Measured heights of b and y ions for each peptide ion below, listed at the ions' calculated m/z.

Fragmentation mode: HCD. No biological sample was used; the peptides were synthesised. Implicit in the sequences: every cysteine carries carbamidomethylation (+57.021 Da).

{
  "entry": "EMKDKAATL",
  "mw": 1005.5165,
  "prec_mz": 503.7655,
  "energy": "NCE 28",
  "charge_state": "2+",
  "peakList": [[233.150, 100, "y2"], [746.441, 70, "y7"], [439.244, 66, "y8^2"], [618.346, 66, "y6"], [438.218, 55, "b8^2"], [132.102, 52, "y1"], [774.381, 31, "b7"], [373.724, 29, "y7^2"], [875.429, 26, "b8"]]
}

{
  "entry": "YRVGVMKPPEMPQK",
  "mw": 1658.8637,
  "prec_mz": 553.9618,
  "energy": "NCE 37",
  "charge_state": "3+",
  "peakList": [[147.113, 100, "y1"], [834.465, 76, "b7"], [372.224, 71, "y3"], [729.360, 69, "y6"], [826.413, 62, "y7"], [706.370, 52, "b6"], [413.710, 51, "y7^2"], [575.330, 50, "b5"], [503.265, 25, "y4"], [365.184, 24, "y6^2"], [466.263, 20, "b8^2"], [579.310, 19, "b10^2"], [476.262, 18, "b4"], [320.172, 17, "b2"], [644.831, 12, "b11^2"], [954.508, 8, "y8"], [275.171, 7, "y2"]]
}

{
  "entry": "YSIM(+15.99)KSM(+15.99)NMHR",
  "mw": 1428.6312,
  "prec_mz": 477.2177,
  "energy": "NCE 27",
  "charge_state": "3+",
  "peakList": [[633.791, 100, "y10^2"], [590.275, 58, "y9^2"], [533.733, 44, "y8^2"], [251.103, 18, "b2"], [460.215, 15, "y7^2"], [791.329, 12, "y6"], [175.119, 9, "y1"], [919.424, 6, "y7"], [312.178, 6, "y2"], [557.261, 5, "y4"], [443.218, 3, "y3"], [396.168, 3, "y6^2"], [726.349, 2, "b6"], [704.297, 1, "y5"], [494.217, 1, "b8^2"]]
}

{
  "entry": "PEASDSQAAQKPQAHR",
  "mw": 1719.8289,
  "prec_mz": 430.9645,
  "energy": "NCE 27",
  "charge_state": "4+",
  "peakList": [[503.781, 100, "y9^2"], [468.262, 67, "y8^2"], [608.326, 59, "y5"], [500.199, 40, "b5"], [368.714, 12, "y6^2"], [432.744, 10, "y7^2"], [385.172, 10, "b4"], [587.231, 10, "b6"], [736.421, 8, "y6"], [298.140, 8, "b3"], [227.103, 8, "b2"], [715.289, 7, "b7"], [336.190, 6, "y9^3"], [175.119, 6, "y1"], [304.667, 5, "y5^2"], [312.510, 4, "y8^3"]]
}

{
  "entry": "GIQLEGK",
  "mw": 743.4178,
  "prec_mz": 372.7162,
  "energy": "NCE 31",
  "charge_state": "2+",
  "peakList": [[574.320, 100, "y5"], [204.134, 91, "y2"], [147.113, 69, "y1"], [446.261, 66, "y4"], [333.177, 65, "y3"], [171.113, 34, "b2"]]
}

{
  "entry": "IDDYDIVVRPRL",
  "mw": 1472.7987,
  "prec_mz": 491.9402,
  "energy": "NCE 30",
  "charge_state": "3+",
  "peakList": [[680.865, 100, "y11^2"], [623.351, 50, "y10^2"], [565.838, 26, "y9^2"], [426.793, 18, "y7^2"], [229.118, 6, "b2"], [671.859, 6, "b11^2"], [370.250, 5, "y6^2"], [484.306, 5, "y8^2"], [385.256, 3, "y3"], [344.145, 2, "b3"], [622.235, 1, "b5"], [739.494, 1, "y6"], [640.425, 1, "y5"], [507.209, 1, "b4"], [541.357, 1, "y4"], [320.716, 1, "y5^2"], [852.578, 1, "y7"], [967.605, 1, "y8"], [271.182, 1, "y4^2"], [132.102, 1, "y1"]]
}

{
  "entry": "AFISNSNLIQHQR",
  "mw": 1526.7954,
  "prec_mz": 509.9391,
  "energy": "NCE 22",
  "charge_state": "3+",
  "peakList": [[655.352, 100, "y11^2"], [598.810, 66, "y10^2"], [219.113, 20, "b2"], [555.294, 9, "y9^2"], [728.886, 5, "y12^2"], [332.197, 4, "b3"], [498.273, 3, "y8^2"], [568.295, 3, "y4"], [681.379, 1, "y5"], [440.236, 1, "y3"], [419.229, 1, "b4"], [454.757, 1, "y7^2"], [303.178, 1, "y2"], [794.463, 1, "y6"], [175.119, 1, "y1"], [341.193, 1, "y5^2"]]
}

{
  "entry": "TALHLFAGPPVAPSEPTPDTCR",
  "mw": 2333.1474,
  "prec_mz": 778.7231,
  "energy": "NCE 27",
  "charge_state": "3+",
  "peakList": [[846.377, 100, "y7"], [580.256, 85, "y10^2"], [1159.505, 60, "y10"], [1175.657, 56, "b12"], [811.446, 38, "b8"], [503.279, 33, "b10^2"], [454.753, 30, "b9^2"], [648.277, 24, "y5"], [615.775, 22, "y11^2"], [1104.620, 22, "b11"], [552.814, 22, "b11^2"], [423.692, 18, "y7^2"], [754.425, 14, "b7"], [588.332, 13, "b12^2"], [1062.452, 11, "y9"], [683.388, 10, "b6"], [436.197, 9, "y3"], [975.420, 8, "y8"], [1230.542, 8, "y11"], [536.319, 7, "b5"], [324.642, 6, "y5^2"], [762.362, 6, "y14^2"], [908.499, 6, "b9"], [423.235, 5, "b4"], [749.325, 5, "y6"], [1488.785, 4, "b15"], [793.422, 3, "b16^2"], [175.119, 2, "y1"], [551.224, 2, "y4"], [173.092, 2, "b2"], [1329.610, 2, "y12"], [713.835, 2, "y13^2"], [406.227, 2, "b8^2"], [1426.663, 1, "y13"], [375.166, 1, "y6^2"], [636.859, 1, "b13^2"], [1359.742, 1, "b14"], [790.872, 1, "y15^2"], [488.214, 1, "y8^2"], [744.896, 1, "b15^2"]]
}

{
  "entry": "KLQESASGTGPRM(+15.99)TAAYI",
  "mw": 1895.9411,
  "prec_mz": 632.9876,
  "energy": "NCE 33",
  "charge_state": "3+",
  "peakList": [[801.899, 100, "b16^2"], [132.102, 64, "y1"], [295.165, 58, "y2"], [766.380, 44, "b15^2"], [730.862, 20, "b14^2"], [883.431, 20, "b17^2"], [370.245, 8, "b3"], [657.357, 7, "b6"], [242.186, 7, "b2"], [680.338, 5, "b13^2"], [902.458, 5, "b9"], [801.410, 5, "b8"], [586.320, 4, "b5"], [499.287, 4, "b4"], [606.820, 3, "b12^2"], [699.838, 2, "y14^2"], [250.147, 2, "b4^2"], [451.733, 2, "b9^2"]]
}

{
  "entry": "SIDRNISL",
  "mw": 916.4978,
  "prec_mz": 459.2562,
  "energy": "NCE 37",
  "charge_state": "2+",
  "peakList": [[586.294, 100, "b5"], [717.389, 44, "y6"], [132.102, 42, "y1"], [472.251, 35, "b4"], [219.134, 29, "y2"], [699.378, 19, "b6"], [201.123, 18, "b2"], [602.362, 12, "y5"], [786.410, 6, "b7"], [316.150, 2, "b3"], [830.473, 2, "y7"], [293.651, 2, "b5^2"], [350.193, 1, "b6^2"], [332.218, 1, "y3"], [236.629, 1, "b4^2"]]
}

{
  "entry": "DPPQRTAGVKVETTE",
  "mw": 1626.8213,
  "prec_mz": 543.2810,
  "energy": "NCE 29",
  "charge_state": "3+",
  "peakList": [[708.378, 100, "y13^2"], [148.060, 40, "y1"], [213.087, 15, "b2"], [249.108, 9, "y2"], [690.367, 6, "b13^2"], [659.852, 5, "y12^2"], [740.891, 5, "b14^2"], [575.322, 4, "b11^2"], [706.362, 3, "y6"], [922.474, 3, "b9"], [862.452, 3, "y8"], [383.696, 3, "b7^2"], [595.822, 2, "y11^2"], [525.788, 2, "b10^2"], [639.844, 2, "b12^2"], [310.140, 2, "b3"], [467.248, 1, "y9^2"], [348.177, 1, "b6^2"], [594.299, 1, "b5"]]
}

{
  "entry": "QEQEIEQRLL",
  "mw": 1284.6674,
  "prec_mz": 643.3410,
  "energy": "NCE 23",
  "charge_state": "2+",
  "peakList": [[658.388, 100, "y5"], [771.472, 40, "y6"], [529.346, 35, "y4"], [258.108, 34, "b2"], [1028.573, 30, "y8"], [900.515, 29, "y7"], [577.794, 23, "b9^2"], [401.287, 21, "y3"], [521.252, 15, "b8^2"], [514.790, 11, "y8^2"], [515.210, 9, "b4"], [386.167, 9, "b3"], [628.294, 9, "b5"], [245.186, 8, "y2"], [132.102, 4, "y1"], [1157.616, 4, "y9"], [757.336, 4, "b6"], [1041.496, 2, "b8"], [579.312, 2, "y9^2"], [885.395, 1, "b7"], [386.240, 1, "y6^2"], [1154.580, 1, "b9"]]
}